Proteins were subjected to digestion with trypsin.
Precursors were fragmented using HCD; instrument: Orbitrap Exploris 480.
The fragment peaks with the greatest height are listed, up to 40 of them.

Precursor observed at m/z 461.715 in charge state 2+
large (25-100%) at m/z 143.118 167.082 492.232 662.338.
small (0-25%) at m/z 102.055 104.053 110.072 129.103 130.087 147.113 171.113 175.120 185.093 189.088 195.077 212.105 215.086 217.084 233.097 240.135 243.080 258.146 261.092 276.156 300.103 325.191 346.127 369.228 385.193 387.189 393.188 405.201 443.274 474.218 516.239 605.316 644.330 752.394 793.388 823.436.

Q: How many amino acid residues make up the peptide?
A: 8 residues in total.

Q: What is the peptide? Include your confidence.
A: EMGISEEK, 99%

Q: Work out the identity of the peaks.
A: 147.113: y1, 276.156: y2, 405.201: y3, 492.232: y4, 605.316: y5, 662.338: y6, 261.092: b2, 129.103: y1-H2O, 130.087: y1-NH3, 258.146: y2-H2O, 387.189: y3-H2O, 474.218: y4-H2O, 644.330: y6-H2O, 243.080: b2-H2O, 300.103: b3-H2O, 102.055: a1, 233.097: a2, 143.118: internal GI-CO, 171.113: internal GI, 189.088: internal SE-CO, 217.084: internal SE, 346.127: internal SEE, 104.053: imm. M

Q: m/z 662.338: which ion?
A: m/z 662.338 is labelled y6, which refers to the last 6 residues (GISEEK), charge 1+.

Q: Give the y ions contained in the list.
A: y1, y2, y3, y4, y5 and y6.

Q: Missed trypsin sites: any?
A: None were missed.